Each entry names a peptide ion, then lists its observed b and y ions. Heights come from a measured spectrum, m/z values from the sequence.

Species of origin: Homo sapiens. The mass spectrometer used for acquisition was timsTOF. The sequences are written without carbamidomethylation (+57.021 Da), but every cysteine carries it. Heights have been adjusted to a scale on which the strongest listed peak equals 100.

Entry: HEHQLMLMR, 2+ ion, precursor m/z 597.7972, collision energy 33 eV
267.109;100 "b2"
404.168;9 "b3"
419.243;18 "y3"
532.226;16 "b4"
550.284;17 "y4"
645.310;13 "b5"
663.368;40 "y5"
776.351;14 "b6"
791.427;26 "y6"
889.435;18 "b7"
928.486;77 "y7"
1057.528;33 "y8"

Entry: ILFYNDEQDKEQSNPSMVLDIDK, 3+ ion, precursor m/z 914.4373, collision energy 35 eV
227.175;26 "b2"
374.244;42 "b3"
490.251;29 "y4"
509.268;93 "y9^2"
537.307;50 "b4"
566.289;46 "y10^2"
603.335;38 "y5"
609.805;84 "y11^2"
651.350;98 "b5"
702.403;67 "y6"
802.403;39 "y14^2"
805.870;30 "b13^2"
833.444;41 "y7"
911.418;27 "b15^2"
920.476;31 "y8"
988.467;39 "y17^2"
1017.529;20 "y9"
1069.989;100 "b18^2"
1184.044;67 "b20^2"
1184.534;66 "y20^2"
1258.068;61 "y21^2"
1314.610;34 "y22^2"

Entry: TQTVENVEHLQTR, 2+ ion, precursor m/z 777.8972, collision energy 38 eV
230.114;100 "b2"
331.161;44 "b3"
404.225;38 "y3"
517.309;42 "y4"
559.272;19 "b5"
654.368;65 "y5"
673.315;35 "b6"
772.384;44 "b7"
783.411;47 "y6"
882.479;58 "y7"
901.426;27 "b8"
996.522;54 "y8"
1038.485;45 "b9"
1125.565;64 "y9"
1151.569;51 "b10"
1224.633;55 "y10"
1325.681;56 "y11"

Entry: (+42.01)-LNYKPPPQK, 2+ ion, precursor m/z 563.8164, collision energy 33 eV
270.145;28 "b2"
372.224;20 "y3"
433.208;44 "b3"
469.277;100 "y4"
566.330;70 "y5"
658.356;68 "b5"
694.425;54 "y6"
755.409;35 "b6"
857.488;97 "y7"
971.531;20 "y8"

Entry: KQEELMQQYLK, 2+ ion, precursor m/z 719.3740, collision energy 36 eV
423.260;58 "y3"
515.246;67 "b4"
679.377;75 "y5"
759.371;35 "b6"
810.418;81 "y6"
923.502;91 "y7"
1015.488;64 "b8"
1052.545;100 "y8"
1178.551;41 "b9"
1181.587;73 "y9"
1309.646;80 "y10"

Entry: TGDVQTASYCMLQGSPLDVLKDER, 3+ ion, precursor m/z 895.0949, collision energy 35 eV
274.103;27 "b3"
304.162;31 "y2"
373.172;22 "b4"
494.277;14 "y8^2"
501.230;55 "b5"
542.803;47 "y9^2"
586.320;22 "y10^2"
602.278;29 "b6"
614.830;32 "y11^2"
673.315;32 "b7"
759.436;52 "y6"
874.463;22 "y7"
880.937;32 "y15^2"
923.411;44 "b9"
962.469;32 "y16^2"
1005.985;23 "y17^2"
1041.503;36 "y18^2"
1084.600;25 "y9"
1092.027;100 "y19^2"
1156.057;33 "y20^2"
1190.562;23 "b22^2"
1205.591;15 "y21^2"
1228.653;31 "y11"
1263.104;25 "y22^2"
1291.615;31 "y23^2"
1327.566;16 "b12"
1356.712;20 "y12"
1455.624;39 "b13"
1599.678;13 "b15"

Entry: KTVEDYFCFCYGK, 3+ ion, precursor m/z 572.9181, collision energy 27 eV
417.667;71 "y6^2"
442.213;75 "b7^2"
458.261;100 "b4"
491.202;90 "y7^2"
527.228;40 "y4"
573.288;29 "b5"
674.297;75 "y5"
736.351;24 "b6"
794.826;88 "y12^2"
834.327;40 "y6"
883.420;26 "b7"
981.396;38 "y7"

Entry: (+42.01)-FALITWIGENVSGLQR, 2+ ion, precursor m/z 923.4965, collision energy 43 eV
261.123;34 "b2"
303.178;17 "y2"
374.207;59 "b3"
416.262;9 "y3"
473.283;12 "y4"
487.292;32 "b4"
560.315;50 "y5"
588.339;38 "b5"
659.383;8 "y6"
773.426;10 "y7"
774.419;15 "b6"
887.503;5 "b7"
902.469;18 "y8"
944.524;12 "b8"
959.490;100 "y9"
1072.575;30 "y10"
1073.567;21 "b9"
1187.609;5 "b10"
1258.654;14 "y11"
1359.702;20 "y12"
1472.786;7 "y13"
1585.870;7 "y14"

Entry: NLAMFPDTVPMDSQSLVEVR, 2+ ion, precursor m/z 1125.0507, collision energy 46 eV
299.171;58 "b3"
403.230;23 "y3"
430.212;57 "b4"
502.298;39 "y4"
577.280;100 "b5"
615.382;61 "y5"
674.333;33 "b6"
830.473;30 "y7"
890.408;35 "b8"
917.505;49 "y8"
989.476;52 "b9"
1032.532;33 "y9"
1086.529;23 "b10"
1260.625;47 "y11"
1359.694;15 "y12"
1460.741;32 "y13"
1672.821;20 "y15"

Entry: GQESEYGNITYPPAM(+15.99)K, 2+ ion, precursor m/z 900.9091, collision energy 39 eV
559.291;39 "y5"
722.354;37 "y6"
751.289;62 "b7"
823.402;72 "y7"
865.332;100 "b8"
936.486;38 "y8"
1079.464;36 "b10"
1107.550;25 "y10"
1242.527;49 "b11"
1486.688;35 "y13"

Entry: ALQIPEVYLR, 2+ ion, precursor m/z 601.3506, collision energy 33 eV
288.203;5 "y2"
313.187;6 "b3"
426.271;8 "b4"
451.266;4 "y3"
523.324;3 "b5"
550.335;10 "y4"
679.377;7 "y5"
751.435;2 "b7"
776.430;100 "y6"
889.514;10 "y7"
914.498;3 "b8"
1017.573;7 "y8"

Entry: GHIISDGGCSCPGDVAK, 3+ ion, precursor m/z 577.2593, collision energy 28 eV
293.663;46 "y6^2"
308.172;16 "b3"
317.218;16 "y3"
369.182;11 "b8^2"
373.679;52 "y7^2"
421.256;31 "b4"
449.198;41 "b9^2"
489.267;30 "y5"
492.714;30 "b10^2"
497.210;49 "y9^2"
508.288;23 "b5"
525.721;46 "y10^2"
572.729;35 "b11^2"
586.320;100 "y6"
623.315;38 "b6"
680.336;22 "b7"
707.280;62 "b14^2"
737.358;64 "b8"
746.350;55 "y7"
833.382;20 "y8"
897.388;34 "b9"
984.420;21 "b10"
993.413;17 "y9"
1144.451;47 "b11"

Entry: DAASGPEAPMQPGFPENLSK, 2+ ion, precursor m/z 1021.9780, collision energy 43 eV
628.257;41 "b7"
687.367;49 "y6"
699.294;100 "b8"
927.388;57 "b10"
988.510;27 "y9"
1055.446;66 "b11"
1116.568;34 "y10"
1344.662;43 "y12"

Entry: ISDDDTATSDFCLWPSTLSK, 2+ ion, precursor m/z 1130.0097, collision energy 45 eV
234.145;89 "y2"
347.229;89 "y3"
431.177;81 "b4"
448.277;95 "y4"
546.204;45 "b5"
632.361;100 "y6"
647.252;30 "b6"
718.289;82 "b7"
818.441;49 "y7"
931.525;74 "y8"
1091.555;54 "y9"
1168.464;81 "b11"
1238.624;89 "y10"
1441.579;58 "b13"
1541.730;90 "y13"
1612.768;47 "y14"
1627.658;97 "b14"